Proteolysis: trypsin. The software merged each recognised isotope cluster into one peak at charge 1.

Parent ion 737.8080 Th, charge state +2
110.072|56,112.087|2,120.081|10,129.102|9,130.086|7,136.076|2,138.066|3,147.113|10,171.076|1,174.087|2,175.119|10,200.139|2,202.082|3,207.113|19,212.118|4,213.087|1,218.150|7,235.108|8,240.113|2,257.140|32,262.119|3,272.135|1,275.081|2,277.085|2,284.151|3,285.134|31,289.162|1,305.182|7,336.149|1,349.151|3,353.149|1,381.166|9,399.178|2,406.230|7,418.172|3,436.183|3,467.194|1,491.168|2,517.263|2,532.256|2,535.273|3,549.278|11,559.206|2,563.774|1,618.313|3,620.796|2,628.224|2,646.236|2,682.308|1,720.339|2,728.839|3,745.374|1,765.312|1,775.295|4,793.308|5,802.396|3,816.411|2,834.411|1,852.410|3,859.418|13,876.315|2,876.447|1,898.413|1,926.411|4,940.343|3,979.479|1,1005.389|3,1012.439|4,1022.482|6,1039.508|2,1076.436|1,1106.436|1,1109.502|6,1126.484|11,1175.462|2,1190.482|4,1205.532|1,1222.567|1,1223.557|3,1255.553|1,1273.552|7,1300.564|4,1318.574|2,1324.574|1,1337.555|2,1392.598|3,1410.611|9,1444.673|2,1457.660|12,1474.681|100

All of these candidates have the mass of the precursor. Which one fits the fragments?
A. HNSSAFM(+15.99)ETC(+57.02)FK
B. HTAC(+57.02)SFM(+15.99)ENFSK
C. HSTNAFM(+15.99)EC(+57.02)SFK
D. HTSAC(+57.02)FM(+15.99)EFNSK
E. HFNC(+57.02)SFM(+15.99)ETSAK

Final answer: E, HFNC(+57.02)SFM(+15.99)ETSAK. The b and y ion matches total 2 for A, 2 for B, 2 for C, 2 for D and 15 for E.

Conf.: secure
Fragment assignments:
y1 147.113
y2 218.150
y3 305.182
y4 406.230
y5 535.273
y6 682.308
y9 1076.436
y10 1190.482
y11 1337.555
b2 285.134
b3 399.178
b4 559.206
b5 646.236
b6 793.308
b7 940.343
y1-H2O 129.102
y1-NH3 130.086
y2-H2O 200.139
y5-H2O 517.263
y6-CH4SO 618.313
y8-CH4SO 852.410
y9-CH4SO 1012.439
y10-CH4SO 1126.484
y11-CH4SO 1273.552
b3-H2O 381.166
b5-H2O 628.224
b6-H2O 775.295
b8-CH4SO 1005.389
b9-CH4SO 1106.436
a2 257.140
a6 765.312
imm H 110.072
imm F 120.081